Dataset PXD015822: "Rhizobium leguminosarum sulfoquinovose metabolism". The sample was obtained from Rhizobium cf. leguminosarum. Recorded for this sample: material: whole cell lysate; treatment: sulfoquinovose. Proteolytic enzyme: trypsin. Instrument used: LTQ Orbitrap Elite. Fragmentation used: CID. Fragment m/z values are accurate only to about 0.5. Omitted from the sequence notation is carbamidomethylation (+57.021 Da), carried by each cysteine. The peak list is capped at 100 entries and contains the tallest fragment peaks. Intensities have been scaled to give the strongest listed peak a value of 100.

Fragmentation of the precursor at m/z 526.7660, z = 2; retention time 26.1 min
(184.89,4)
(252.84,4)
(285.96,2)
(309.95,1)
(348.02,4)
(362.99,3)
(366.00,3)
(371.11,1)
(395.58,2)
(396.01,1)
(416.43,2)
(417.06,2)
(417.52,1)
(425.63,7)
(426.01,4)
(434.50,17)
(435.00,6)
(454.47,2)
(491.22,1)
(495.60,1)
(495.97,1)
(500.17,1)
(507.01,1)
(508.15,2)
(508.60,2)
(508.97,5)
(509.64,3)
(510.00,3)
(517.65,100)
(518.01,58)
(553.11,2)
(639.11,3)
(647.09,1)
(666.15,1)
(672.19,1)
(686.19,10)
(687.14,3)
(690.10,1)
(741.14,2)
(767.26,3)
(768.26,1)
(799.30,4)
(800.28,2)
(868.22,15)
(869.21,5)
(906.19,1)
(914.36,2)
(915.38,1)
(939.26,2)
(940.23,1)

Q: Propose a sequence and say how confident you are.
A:
1. LATQEFSEK [99%]

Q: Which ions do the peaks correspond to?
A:
362.99,y3 +SEK
639.11,y5 +EF
767.26,y6 +Q
868.22,y7 +T
434.50,y7(2+)
939.26,y8 +A
184.89,b2 +LA
425.63,y7-H2O(2+)
517.65,parent-H2O(2+)
768.26,y6 iso1
869.21,y7 iso1
940.23,y8 iso1

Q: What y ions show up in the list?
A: y3, y5, y6, y7 and y8.

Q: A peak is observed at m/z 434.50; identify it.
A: The annotation at m/z 434.50 is y7(2+), which stands for the last 7 residues (TQEFSEK), charge 2+.

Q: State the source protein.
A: MarR family transcriptional regulator (GR257_17210, A0A7K3VJ29, Rhizobium leguminosarum), residues 133 to 141; the same sequence is also encoded elsewhere (other genes: 11).

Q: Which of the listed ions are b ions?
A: b2.